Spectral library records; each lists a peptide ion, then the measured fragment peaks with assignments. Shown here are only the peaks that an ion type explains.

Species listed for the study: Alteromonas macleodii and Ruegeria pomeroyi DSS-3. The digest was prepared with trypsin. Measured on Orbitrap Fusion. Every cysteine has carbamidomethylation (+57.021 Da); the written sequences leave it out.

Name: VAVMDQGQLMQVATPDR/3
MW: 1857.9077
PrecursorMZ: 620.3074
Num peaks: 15
171.112 61 b2
175.119 98 y1
270.182 34 b3
370.172 26 y3-NH3
387.200 39 y3
488.246 39 y4
541.279 16 y5-H2O
559.283 100 y5
658.351 67 y6
768.396 16 y7-H2O
769.385 21 y7-NH3
786.417 66 y7
829.392 23 b8
917.458 22 y8
942.465 21 b9
Estimated confidence: almost certain

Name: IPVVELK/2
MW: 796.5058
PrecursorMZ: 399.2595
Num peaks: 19
183.149 10 a2
211.143 11 b2
242.186 7 y2-H2O
260.196 61 y2
296.196 23 int. PVV
310.211 8 b3
328.186 17 int. VVE
342.201 7 int. VEL
342.717 100 y6++
371.228 18 y3-H2O
389.239 17 y3
409.281 2 b4
425.238 50 int. PVVE
441.269 3 int. VVEL
488.307 65 y4
510.328 6 a5
538.323 11 b5
587.375 55 y5
684.427 59 y6
Estimated confidence: almost certain